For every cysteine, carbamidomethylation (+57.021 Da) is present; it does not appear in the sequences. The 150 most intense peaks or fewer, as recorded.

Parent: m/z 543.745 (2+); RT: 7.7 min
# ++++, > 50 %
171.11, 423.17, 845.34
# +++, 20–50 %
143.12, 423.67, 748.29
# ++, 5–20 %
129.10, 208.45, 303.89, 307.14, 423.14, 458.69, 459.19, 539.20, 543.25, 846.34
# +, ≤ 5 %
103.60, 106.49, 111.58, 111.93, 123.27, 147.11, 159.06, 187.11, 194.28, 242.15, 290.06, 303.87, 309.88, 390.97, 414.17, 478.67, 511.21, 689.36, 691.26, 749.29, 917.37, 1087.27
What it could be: {"GLAPGSCHCK": "99%"}
Modified residues: only the fixed ones | Molecular formula: C43H71N15O14S2 | Calculated monoisotopic mass: 1085.4746 Da | Cleavages seen: 6 of 9 | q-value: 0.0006 | From protein: Laminin subunit alpha-2 (LAMA2, P24043) | Protein positions: 436-445
Labelled peaks:
147.11: y1+
307.14: y2+
691.26: y5+
748.29: y6+
845.34: y7+
423.17: y7++
458.69: y8++
171.11: b2+
242.15: b3+
129.10: y1-H2O+
414.17: y7-H2O++
143.12: a2+
539.20: internal-PGSCH
423.67: y7++ 13C
459.19: y8++ 13C
749.29: y6+ 13C
846.34: y7+ 13C

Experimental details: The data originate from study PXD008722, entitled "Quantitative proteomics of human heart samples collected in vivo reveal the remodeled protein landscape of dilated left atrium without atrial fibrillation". Taxon: Homo sapiens. Sample conditions: material: right atrium biopsy; clinical group: mitral valve regurgitation; fraction: 5. enzyme=trypsin. Mass spectrometer: Q Exactive. Fragmentation method: HCD.